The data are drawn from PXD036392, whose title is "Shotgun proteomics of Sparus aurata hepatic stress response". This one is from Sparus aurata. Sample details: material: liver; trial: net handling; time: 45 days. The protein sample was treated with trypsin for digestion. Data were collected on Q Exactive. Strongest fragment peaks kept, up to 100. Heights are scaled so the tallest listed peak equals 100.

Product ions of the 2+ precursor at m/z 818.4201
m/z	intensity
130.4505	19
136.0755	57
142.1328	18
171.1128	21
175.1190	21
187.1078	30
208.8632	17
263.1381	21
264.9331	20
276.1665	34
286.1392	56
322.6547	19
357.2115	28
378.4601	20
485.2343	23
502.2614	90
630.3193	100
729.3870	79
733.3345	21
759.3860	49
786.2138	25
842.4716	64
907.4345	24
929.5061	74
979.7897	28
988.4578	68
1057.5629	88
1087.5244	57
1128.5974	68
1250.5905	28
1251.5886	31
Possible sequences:
1) ASVSYAQSLVGAPETR [98%]
Elemental formula: C70H114N20O25; Calculated mass: 1634.8264 Da; Bond coverage: 9 of 15; Protein: Mitochondrial-processing peptidase subunit beta (UQCRC1, A0A671VLZ9); Taxon: Sparus aurata; Specificity: one end was not made by the enzyme; Order taken from the database: A1-Y5, G11-A12, P13-E14
Labelled peaks:
mz,ion
175.1190,y1
276.1665,y2
502.2614,y4
630.3193,y6
729.3870,y7
842.4716,y8
929.5061,y9
1057.5629,y10
1128.5974,y11
485.2343,y4-NH3
187.1078,SV internal
357.2115,SLVG internal
136.0755,imm. Y